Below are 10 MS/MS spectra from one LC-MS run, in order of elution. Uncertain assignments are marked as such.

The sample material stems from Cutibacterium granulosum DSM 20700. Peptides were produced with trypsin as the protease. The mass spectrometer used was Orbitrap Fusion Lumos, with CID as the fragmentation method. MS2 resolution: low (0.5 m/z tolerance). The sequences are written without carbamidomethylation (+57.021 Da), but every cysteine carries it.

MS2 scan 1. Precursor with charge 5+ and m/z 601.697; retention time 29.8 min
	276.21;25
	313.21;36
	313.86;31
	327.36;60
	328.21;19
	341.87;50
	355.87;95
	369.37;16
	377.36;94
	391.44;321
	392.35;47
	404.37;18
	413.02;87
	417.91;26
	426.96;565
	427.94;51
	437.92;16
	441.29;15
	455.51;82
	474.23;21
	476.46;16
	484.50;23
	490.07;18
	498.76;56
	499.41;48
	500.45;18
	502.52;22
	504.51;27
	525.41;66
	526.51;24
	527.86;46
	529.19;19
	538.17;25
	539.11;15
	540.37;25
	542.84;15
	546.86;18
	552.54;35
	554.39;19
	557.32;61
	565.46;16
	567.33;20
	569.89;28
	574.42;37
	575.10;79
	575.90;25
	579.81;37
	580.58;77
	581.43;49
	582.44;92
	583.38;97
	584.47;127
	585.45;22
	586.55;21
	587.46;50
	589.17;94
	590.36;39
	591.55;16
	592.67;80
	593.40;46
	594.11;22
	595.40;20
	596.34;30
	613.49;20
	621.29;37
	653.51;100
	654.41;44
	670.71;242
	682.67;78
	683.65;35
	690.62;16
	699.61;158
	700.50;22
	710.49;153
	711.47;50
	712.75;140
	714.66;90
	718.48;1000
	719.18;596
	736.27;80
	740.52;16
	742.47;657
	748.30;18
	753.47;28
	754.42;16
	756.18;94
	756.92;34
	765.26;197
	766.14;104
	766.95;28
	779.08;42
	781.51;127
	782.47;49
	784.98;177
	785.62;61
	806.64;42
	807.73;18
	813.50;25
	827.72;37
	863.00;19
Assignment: RVGIVGAGAAGSGDLVEAESSHDETAQHQR
Match confidence: confident, 99%
Formula: C122H198N42O47
Organism: Cutibacterium granulosum
Observed mass: 3003.449 Da
Residues whose order the peaks leave open: R1-G3, I4-V5, G13-R30
Fragment matches: 313.21: b3 | 355.87: b8²⁺ | 391.44: b9²⁺ | 426.96: b10²⁺ | 455.51: b11²⁺ | 525.41: b5 | 526.51: b5 isotope | 582.44: b6 | 653.51: b7 | 654.41: b7 isotope | 670.71: y18³⁺ | 699.61: y19³⁺ | 710.49: b8 | 711.47: b8 isotope | 718.48: y20³⁺ | 742.47: y21³⁺ | 781.51: b9 | 782.47: b9 isotope | 784.98: y23³⁺

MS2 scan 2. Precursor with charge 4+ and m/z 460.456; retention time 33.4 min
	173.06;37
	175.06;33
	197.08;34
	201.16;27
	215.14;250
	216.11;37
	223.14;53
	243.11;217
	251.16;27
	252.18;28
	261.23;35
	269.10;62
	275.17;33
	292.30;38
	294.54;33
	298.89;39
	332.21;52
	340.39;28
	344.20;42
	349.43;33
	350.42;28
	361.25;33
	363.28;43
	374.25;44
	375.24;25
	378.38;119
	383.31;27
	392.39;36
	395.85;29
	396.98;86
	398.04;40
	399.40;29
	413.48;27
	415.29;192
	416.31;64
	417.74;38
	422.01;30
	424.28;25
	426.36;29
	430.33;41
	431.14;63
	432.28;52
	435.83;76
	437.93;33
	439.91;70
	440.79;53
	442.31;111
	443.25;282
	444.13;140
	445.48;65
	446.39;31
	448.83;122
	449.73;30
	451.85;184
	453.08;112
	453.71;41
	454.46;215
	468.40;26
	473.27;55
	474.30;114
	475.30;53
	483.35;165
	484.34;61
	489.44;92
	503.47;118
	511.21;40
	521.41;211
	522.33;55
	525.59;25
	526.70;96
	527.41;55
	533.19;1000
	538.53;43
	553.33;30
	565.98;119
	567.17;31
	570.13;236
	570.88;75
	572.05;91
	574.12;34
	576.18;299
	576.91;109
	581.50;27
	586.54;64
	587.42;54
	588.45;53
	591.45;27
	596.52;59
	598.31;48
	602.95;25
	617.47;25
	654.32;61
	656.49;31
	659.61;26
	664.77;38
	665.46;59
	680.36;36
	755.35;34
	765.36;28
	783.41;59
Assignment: LEMHWHSYPHCWR
Match confidence: confident, 99%
Formula: C84H111N25O19S2
Organism: Cutibacterium granulosum
Observed mass: 1837.795 Da
Residues whose order the peaks leave open: S7-Y8, P9-H10
Fragment matches: 175.06: y1 | 215.14: a2 | 243.11: b2 | 361.25: y2 | 374.25: b3 | 378.38: y5²⁺ | 489.44: y10³⁺ | 503.47: y7²⁺ | 511.21: b4 | 521.41: y3 | 522.33: y3 isotope | 533.19: y11³⁺ | 572.05: y8²⁺ | 576.18: y12³⁺ | 755.35: y5

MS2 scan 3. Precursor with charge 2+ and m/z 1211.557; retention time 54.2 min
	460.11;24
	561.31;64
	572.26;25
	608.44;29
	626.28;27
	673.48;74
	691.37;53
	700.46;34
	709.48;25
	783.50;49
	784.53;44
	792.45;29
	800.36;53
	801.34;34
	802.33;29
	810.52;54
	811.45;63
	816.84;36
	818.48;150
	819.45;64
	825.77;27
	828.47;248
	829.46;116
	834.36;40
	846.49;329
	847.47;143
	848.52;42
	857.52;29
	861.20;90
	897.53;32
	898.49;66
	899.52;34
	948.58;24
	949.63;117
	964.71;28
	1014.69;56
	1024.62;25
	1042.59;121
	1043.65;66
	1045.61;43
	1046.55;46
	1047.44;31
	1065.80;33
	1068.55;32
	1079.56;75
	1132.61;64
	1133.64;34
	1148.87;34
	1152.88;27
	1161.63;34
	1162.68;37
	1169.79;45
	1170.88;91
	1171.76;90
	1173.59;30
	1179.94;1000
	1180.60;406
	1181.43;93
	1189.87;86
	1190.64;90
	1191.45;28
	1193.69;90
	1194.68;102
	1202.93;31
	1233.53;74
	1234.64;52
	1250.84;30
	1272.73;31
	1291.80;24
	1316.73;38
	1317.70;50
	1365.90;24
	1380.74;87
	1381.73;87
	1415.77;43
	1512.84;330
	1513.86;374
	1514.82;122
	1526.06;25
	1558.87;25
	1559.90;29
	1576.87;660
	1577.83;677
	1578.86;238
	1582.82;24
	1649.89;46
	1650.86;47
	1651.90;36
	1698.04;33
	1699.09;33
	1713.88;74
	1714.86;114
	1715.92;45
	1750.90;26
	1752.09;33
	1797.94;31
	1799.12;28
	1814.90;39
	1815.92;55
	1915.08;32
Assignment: TTEYLTHPVFTSFGSETAM[+15.9949]MR
Match confidence: tentative, 50%
Runners-up: TTEYLTHPVFTSFGSETAMM[+15.9949]R (tentative, 45%)
Positional isomers that this scan does not fully resolve.
Organism: Cutibacterium granulosum
Observed mass: 2421.099 Da
Fragment matches, taking the likeliest candidate: 691.37: b6-H2O | 709.48: b6 | 818.48: a7 | 828.47: b7-H2O | 829.46: b7-H2O isotope | 846.49: b7 | 847.47: b7 isotope | 898.49: y8 | 899.52: y8 isotope | 1014.69: a9 | 1024.62: b9-H2O | 1042.59: b9 | 1043.65: b9 isotope | 1045.61: y9 | 1132.61: y10 | 1133.64: y10 isotope | 1189.87: b10 | 1233.53: y11 | 1234.64: y11 isotope | 1272.73: b11-H2O | 1380.74: y12 | 1381.73: y12 isotope | 1558.87: y14-H2O | 1576.87: y14 | 1577.83: y14 isotope | 1713.88: y15 | 1814.90: y16

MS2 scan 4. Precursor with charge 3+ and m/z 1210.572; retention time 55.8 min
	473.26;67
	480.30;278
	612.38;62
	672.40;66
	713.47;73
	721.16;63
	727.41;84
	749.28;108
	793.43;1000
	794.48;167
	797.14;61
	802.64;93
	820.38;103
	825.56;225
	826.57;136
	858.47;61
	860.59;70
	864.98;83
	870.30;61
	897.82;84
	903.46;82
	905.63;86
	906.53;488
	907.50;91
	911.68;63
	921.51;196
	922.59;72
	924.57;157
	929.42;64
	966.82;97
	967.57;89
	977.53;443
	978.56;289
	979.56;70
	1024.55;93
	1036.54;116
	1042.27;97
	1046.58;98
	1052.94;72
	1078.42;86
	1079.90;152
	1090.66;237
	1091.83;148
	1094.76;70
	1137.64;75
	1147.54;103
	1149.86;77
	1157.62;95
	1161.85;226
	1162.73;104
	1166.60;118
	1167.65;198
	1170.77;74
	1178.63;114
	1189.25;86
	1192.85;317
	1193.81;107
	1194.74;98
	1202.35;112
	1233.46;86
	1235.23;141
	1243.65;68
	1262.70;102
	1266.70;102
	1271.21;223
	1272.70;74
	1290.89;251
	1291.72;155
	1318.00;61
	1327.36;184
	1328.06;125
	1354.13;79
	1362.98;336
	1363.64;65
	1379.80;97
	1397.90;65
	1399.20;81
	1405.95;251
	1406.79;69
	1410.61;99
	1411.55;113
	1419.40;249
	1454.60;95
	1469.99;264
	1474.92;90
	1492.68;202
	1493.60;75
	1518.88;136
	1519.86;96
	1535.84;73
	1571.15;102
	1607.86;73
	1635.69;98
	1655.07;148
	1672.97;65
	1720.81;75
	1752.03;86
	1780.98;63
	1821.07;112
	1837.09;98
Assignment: TCVEAMGATQGHTQSLHTNSLDEAIALPTDFSAR
Match confidence: confident, 99%
Formula: C151H241N45O55S2
Organism: Cutibacterium granulosum
Observed mass: 3628.694 Da
Residues whose order the peaks leave open: T1-E4, A5-M6, Q10-G11, T13-Q14, S15-L16, N19-S20, L21-D22, P28-D30, F31-R34
Fragment matches: 480.30: y4 | 749.28: b7 | 793.43: y7 | 794.48: y7 isotope | 820.38: b8 | 860.59: y16²⁺ | 903.46: b9-H2O | 905.63: b17²⁺ | 906.53: y8 | 907.50: y8 isotope | 921.51: b9 | 922.59: b9 isotope | 977.53: y9 | 978.56: y9 isotope | 1079.90: y20²⁺ | 1090.66: y10 | 1091.83: y10 isotope | 1170.77: b22²⁺ | 1235.23: b23²⁺ | 1243.65: b12 | 1262.70: y23²⁺ | 1272.70: y12-H2O | 1327.36: b25²⁺ | 1362.98: b26²⁺ | 1405.95: y26²⁺ | 1419.40: b27²⁺ | 1454.60: b14-H2O | 1469.99: y28²⁺ | 1518.88: y14 | 1519.86: y14 isotope | 1571.15: y30²⁺ | 1672.97: b16 | 1821.07: y17

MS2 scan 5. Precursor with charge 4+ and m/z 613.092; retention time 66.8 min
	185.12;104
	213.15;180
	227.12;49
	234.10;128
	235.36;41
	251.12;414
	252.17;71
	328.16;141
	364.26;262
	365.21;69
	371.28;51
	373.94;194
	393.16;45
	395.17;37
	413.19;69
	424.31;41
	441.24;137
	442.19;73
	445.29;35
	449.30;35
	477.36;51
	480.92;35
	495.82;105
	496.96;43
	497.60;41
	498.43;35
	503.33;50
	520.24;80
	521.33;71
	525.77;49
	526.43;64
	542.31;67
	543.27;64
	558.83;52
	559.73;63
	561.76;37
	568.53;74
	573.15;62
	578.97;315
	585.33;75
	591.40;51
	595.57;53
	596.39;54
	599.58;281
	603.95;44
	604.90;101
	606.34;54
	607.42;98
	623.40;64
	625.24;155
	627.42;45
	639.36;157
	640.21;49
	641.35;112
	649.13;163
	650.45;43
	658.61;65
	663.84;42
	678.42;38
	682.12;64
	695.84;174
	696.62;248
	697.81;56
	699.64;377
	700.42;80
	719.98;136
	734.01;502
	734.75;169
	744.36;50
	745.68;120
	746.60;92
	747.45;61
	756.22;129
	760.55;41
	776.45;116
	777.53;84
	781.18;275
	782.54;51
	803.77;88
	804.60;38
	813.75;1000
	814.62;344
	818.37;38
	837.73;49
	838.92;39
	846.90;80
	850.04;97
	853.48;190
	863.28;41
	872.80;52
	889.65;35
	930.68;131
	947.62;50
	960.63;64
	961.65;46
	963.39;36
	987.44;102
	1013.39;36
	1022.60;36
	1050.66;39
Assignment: LHLLIDALAVLHEQHPEMTLR
Match confidence: confident, 99%
Formula: C110H181N31O30S
Observed mass: 2448.339 Da
Residues whose order the peaks leave open: L1-H2, D6-A7, H12-E13, Q14-H15, M18-R21
Fragment matches: 251.12: b2 | 364.26: b3 | 365.21: b3 isotope | 373.94: y6²⁺ | 477.36: b4 | 520.24: y4 | 639.36: y10²⁺ | 649.13: y5 | 695.84: y11²⁺ | 719.98: b13²⁺ | 734.01: y19³⁺ | 745.68: y12²⁺ | 776.45: b7 | 781.18: y13²⁺ | 889.65: b8 | 930.68: y16²⁺ | 960.63: b9 | 961.65: b9 isotope | 987.44: y17²⁺

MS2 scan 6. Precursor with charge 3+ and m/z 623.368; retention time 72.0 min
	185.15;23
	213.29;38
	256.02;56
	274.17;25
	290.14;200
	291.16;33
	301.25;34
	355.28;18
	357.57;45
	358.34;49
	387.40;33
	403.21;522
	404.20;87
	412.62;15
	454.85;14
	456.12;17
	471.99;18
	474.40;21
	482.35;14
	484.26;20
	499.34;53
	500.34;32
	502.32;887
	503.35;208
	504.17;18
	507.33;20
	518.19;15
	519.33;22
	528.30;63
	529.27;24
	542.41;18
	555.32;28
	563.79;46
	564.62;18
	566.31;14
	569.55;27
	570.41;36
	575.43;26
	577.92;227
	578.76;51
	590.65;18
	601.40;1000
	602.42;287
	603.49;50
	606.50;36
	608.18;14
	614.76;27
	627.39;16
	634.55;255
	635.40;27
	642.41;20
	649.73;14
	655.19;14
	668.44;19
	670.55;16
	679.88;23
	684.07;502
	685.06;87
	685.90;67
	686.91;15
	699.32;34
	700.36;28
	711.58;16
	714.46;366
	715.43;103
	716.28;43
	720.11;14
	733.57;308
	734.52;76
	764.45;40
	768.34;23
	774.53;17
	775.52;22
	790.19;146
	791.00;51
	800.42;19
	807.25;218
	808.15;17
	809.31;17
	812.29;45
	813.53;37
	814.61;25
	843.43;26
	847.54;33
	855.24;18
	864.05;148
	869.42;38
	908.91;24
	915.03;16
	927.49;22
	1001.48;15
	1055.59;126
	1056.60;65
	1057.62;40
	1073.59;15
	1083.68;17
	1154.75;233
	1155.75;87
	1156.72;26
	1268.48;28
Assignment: AALSGVAELDKVLVVLDR
Match confidence: confident, 99%
Formula: C83H146N22O26
Organism: Cutibacterium granulosum
Observed mass: 1867.082 Da
Residues whose order the peaks leave open: A1-L3, S4-V6, L9-D10
Fragment matches: 290.14: y2 | 301.25: y5²⁺ | 403.21: y3 | 404.20: y3 isotope | 499.34: b6 | 502.32: y4 | 503.35: y4 isotope | 528.30: b11²⁺ | 570.41: b7 | 577.92: b12²⁺ | 601.40: y5 | 602.42: y5 isotope | 634.55: b13²⁺ | 684.07: b14²⁺ | 699.32: b8 | 714.46: y6 | 715.43: y6 isotope | 733.57: b15²⁺ | 790.19: b16²⁺ | 807.25: y15²⁺ | 847.54: b17²⁺ | 927.49: b10 | 1055.59: b11 | 1154.75: b12 | 1155.75: b12 isotope

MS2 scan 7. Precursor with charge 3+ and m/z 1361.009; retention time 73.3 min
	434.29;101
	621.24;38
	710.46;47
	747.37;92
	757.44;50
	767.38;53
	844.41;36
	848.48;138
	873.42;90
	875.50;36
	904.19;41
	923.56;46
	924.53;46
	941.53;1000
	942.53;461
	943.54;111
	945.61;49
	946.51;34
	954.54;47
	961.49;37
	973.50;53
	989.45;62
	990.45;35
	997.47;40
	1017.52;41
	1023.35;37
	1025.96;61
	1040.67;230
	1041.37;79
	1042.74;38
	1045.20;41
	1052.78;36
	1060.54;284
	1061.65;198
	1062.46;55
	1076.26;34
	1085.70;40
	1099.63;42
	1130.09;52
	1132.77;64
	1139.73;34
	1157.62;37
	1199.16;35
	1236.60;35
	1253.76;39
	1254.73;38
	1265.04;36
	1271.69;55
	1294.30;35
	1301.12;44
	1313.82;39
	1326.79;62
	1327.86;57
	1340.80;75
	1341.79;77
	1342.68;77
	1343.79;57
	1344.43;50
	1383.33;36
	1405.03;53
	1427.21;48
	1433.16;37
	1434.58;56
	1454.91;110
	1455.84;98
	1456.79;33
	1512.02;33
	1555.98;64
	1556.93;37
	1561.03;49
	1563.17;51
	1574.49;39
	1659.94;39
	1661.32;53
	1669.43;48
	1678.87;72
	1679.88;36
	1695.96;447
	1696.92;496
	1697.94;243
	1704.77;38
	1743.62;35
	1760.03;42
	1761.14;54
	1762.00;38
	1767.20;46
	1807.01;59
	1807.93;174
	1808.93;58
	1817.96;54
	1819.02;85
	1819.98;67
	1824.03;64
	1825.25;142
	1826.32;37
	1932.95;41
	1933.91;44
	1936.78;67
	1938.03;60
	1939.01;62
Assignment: SDRVSSDELAPLALTFDDVLLQPEESNVVPSHADTGTR
Match confidence: confident, 99%
Formula: C174H278N48O65
Organism: Cutibacterium granulosum
Observed mass: 4080.005 Da
Residues whose order the peaks leave open: S1-D7, E8-L9, L12-A13, F16-D17, V19-L21, P23-E25, S26-V28, H32-A33, T35-R38
Fragment matches: 434.29: y4 | 747.37: b7 | 757.44: y7 | 844.41: y8 | 848.48: y16²⁺ or a8 | 923.56: y9-H2O | 924.53: y9-NH3 | 941.53: y9 | 942.53: y9 isotope | 989.45: b9 | 990.45: b9 isotope | 1040.67: y10 | 1060.54: b10 | 1061.65: b10 isotope | 1132.77: y21²⁺ | 1157.62: b11 | 1340.80: y13 | 1341.79: b13 | 1342.68: b13 isotope | 1454.91: b14 | 1455.84: b14 isotope | 1555.98: b15 | 1556.93: b15 isotope | 1678.87: y16-NH3 | 1679.88: y16-NH3 isotope | 1695.96: y16 | 1696.92: y16 isotope | 1767.20: b33²⁺ | 1817.96: b17 | 1824.03: y17 | 1932.95: b18 | 1933.91: b18 isotope

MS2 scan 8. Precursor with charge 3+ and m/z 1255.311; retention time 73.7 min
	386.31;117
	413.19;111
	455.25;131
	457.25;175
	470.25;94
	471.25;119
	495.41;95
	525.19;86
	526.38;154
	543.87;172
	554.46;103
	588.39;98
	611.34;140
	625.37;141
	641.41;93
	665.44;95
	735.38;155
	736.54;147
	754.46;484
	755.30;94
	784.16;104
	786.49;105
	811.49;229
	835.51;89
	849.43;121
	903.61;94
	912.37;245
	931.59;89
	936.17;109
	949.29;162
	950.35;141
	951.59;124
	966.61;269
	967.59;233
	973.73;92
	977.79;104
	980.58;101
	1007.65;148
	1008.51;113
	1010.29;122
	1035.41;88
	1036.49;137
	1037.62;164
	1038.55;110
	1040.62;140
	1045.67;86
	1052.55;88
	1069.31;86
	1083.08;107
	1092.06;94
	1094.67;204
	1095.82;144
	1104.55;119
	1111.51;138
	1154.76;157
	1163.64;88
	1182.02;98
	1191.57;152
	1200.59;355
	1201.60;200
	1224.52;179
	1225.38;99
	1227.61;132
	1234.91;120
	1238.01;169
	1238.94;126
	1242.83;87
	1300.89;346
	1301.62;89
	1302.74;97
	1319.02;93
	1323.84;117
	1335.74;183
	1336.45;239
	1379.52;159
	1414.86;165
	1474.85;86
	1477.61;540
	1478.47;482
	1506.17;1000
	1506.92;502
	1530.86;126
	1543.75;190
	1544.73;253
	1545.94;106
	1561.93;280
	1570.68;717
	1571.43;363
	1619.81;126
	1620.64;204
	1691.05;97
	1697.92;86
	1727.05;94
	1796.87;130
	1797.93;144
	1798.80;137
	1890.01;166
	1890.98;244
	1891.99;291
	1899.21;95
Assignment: AGAIAAAVEGPVSAMCPASVLQFHQQAVVIVDEAAASK
Match confidence: fairly confident, 90%
Formula: C164H267N45O52S2
Organism: Cutibacterium granulosum
Observed mass: 3762.911 Da
Residues whose order the peaks leave open: A1-A5, P11-V12, A14-M15, C16-V20, L21-Q25, Q26-V29, I30-K38
Fragment matches: 455.25: b6 | 526.38: b7 | 625.37: b8 | 754.46: b9 | 755.30: b9 isotope | 811.49: b10 | 903.61: y9 | 977.79: y18²⁺ | 1007.65: b12 | 1008.51: b12 isotope | 1094.67: b13 | 1095.82: b13 isotope | 1154.76: y22²⁺ or y12-H2O | 1234.91: y23²⁺ | 1300.89: y13 | 1335.74: y25²⁺ | 1379.52: y26²⁺ | 1477.61: y28²⁺ | 1506.17: y29²⁺ | 1570.68: y30²⁺ | 1619.81: y31²⁺ | 1691.05: y33²⁺

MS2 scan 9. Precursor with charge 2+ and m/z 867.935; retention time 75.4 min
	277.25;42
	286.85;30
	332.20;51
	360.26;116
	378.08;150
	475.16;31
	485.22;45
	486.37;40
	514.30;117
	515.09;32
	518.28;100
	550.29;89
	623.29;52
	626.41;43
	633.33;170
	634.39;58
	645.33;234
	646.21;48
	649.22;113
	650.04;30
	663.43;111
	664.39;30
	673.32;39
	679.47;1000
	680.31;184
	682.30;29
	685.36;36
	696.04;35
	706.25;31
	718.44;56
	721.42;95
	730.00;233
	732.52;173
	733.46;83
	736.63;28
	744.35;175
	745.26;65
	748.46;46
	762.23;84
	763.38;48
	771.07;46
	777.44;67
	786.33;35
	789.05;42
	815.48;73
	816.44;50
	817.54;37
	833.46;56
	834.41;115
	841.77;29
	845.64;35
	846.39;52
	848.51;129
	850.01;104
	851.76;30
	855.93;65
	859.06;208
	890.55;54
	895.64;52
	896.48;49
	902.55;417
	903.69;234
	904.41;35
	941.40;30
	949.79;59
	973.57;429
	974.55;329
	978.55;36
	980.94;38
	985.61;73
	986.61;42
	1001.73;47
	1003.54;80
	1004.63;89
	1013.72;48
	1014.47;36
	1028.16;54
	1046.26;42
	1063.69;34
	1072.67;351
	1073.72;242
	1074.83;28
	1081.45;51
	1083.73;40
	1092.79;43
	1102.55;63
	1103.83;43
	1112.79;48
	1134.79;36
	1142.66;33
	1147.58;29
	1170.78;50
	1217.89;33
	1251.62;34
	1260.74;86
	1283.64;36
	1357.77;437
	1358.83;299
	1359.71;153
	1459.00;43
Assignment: EFTPGMVAGIVDELEK
Match confidence: confident, 99%
Formula: C77H123N17O26S
Observed mass: 1733.855 Da
Residues whose order the peaks leave open: E1-F2, G5-M6, E13-K16
Fragment matches: 277.25: b2 | 360.26: b3-H2O | 378.08: b3 | 514.30: b5-H2O | 518.28: y4 | 633.33: y5 | 634.39: y5 isotope | 645.33: b6-H2O | 646.21: b6-H2O isotope | 663.43: b6 | 664.39: b6 isotope | 679.47: y13²⁺ | 730.00: y14²⁺ | 732.52: y6 | 733.46: y6 isotope | 744.35: b7-H2O | 745.26: b7-H2O isotope | 815.48: b8-H2O | 833.46: b8 | 845.64: y7 | 859.06: parent-H2O²⁺ | 890.55: b9 | 902.55: y8 | 903.69: y8 isotope | 973.57: y9 | 974.55: y9 isotope | 985.61: b10-H2O | 986.61: b10-H2O isotope | 1003.54: b10 | 1072.67: y10 | 1073.72: y10 isotope | 1102.55: b11 | 1260.74: y12 | 1357.77: y13 | 1358.83: y13 isotope

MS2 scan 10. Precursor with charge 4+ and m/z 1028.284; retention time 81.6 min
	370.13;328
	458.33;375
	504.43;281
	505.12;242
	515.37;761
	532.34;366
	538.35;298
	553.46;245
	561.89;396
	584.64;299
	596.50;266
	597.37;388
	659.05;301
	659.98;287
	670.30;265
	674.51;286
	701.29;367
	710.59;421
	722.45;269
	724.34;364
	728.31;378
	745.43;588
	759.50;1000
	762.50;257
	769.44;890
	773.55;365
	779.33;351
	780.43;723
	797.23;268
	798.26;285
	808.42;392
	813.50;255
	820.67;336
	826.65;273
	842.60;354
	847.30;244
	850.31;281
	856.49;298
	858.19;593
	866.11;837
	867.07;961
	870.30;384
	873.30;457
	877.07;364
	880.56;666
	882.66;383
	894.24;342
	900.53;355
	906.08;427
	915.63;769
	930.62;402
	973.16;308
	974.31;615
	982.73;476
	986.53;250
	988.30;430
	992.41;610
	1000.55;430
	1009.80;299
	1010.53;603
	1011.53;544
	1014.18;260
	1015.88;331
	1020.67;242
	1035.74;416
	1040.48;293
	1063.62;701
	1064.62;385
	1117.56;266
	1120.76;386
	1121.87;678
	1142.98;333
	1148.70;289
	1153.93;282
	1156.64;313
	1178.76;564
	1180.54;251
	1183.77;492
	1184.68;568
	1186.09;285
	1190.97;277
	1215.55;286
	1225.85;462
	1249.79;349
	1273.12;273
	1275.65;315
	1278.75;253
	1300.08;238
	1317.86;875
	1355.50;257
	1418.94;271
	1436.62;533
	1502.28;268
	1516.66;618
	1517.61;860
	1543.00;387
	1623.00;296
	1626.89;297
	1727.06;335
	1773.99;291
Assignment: AAEFITFCDSFNIPLVQLVDVPGFLPGVQQEYGGIIR
Match confidence: fairly confident, 90%
Formula: C191H289N45O54S
Organism: Cutibacterium granulosum
Observed mass: 4109.107 Da
Residues whose order the peaks leave open: A1-I5, T6-F7, C8-I13, P14-V16, Q17-V19, D20-V21, P22-V28, Q29-Y32, G34-R37
Fragment matches: 458.33: y4 | 515.37: y5 | 532.34: b5 | 762.50: b7-H2O | 780.43: b7 | 973.16: y18²⁺ | 1063.62: y9 | 1064.62: y9 isotope | 1142.98: y21²⁺ | 1190.97: b21²⁺ | 1516.66: b13